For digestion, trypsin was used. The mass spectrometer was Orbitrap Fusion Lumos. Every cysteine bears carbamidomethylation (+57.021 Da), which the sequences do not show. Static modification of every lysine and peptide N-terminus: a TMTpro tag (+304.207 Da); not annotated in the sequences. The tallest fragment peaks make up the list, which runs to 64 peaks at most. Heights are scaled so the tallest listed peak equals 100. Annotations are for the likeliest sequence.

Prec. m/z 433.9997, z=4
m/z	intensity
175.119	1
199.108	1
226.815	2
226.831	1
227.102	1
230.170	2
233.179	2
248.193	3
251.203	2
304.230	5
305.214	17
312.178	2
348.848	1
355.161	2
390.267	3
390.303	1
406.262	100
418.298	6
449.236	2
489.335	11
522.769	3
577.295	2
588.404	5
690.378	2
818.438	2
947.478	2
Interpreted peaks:
  175.119 y1+ +R
  312.178 y2+ +H
  449.236 y3+ +H
  577.295 y4+ +Q
  690.378 y5+ +L
  818.438 y6+ +Q
  947.478 y7+ +E
  522.769 y8++ +P
  348.848 y8+++
  418.298 b1+ +I
  489.335 b2+ +A
  588.404 b3+ +V
  390.303 a1+
  355.161 int(PEQ)
  305.214 cleaved tag
Suggested sequence: IAVTPEQLQHHR (confident)
PTMs: only the fixed ones
Elemental formula: C70[13C]7H126N22[15N]2O21
Precursor error: -0.5 ppm
Explained intensity: 33%
Bond coverage: 11 of 11
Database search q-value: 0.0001
Measured neutral mass: 1731.970 Da
Order taken from the database: none